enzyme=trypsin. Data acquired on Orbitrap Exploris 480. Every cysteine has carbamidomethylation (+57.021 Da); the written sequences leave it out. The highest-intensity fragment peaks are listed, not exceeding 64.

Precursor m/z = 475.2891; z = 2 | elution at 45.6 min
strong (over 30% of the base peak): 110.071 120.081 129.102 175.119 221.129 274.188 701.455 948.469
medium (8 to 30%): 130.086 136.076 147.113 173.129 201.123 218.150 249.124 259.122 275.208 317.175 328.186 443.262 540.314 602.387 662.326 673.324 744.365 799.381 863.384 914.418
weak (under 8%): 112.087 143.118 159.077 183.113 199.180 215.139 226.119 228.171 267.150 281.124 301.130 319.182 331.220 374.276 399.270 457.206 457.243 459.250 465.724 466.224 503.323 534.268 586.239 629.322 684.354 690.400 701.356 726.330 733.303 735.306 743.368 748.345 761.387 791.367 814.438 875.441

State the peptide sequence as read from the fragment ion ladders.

Precursor neutral mass is 948.564 Da (m/z 475.2891, charge state 2+).

For the y series, read from the C-terminus and start from water plus a proton (19.018):
y1 147.113: +128.095 = K
y2 275.208: +128.095 = K
y3 374.276: +99.068 = V
y4 503.323: +129.047 = E
y5 602.387: +99.064 = V
y6 701.455: +99.068 = V
The last y ion falls 248.12 short of MH+, which corresponds to a gap that fits F + T (order open)

Putting the steps together: <248.12>VVEVKK. This is not a full sequence.

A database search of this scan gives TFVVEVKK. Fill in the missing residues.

248.12: TF, 248.116 by calculation
The peptide's calculated mass is 948.564 Da.

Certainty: confident
Fragment annotation: 147.113 (y1+), 275.208 (y2+), 374.276 (y3+), 503.323 (y4+), 602.387 (y5+), 701.455 (y6+), 249.124 (b2+), 129.102 (y1-H2O+), 130.086 (y1-NH3+), 221.129 (a2+), 328.186 (int. VVE), 120.081 (imm(F))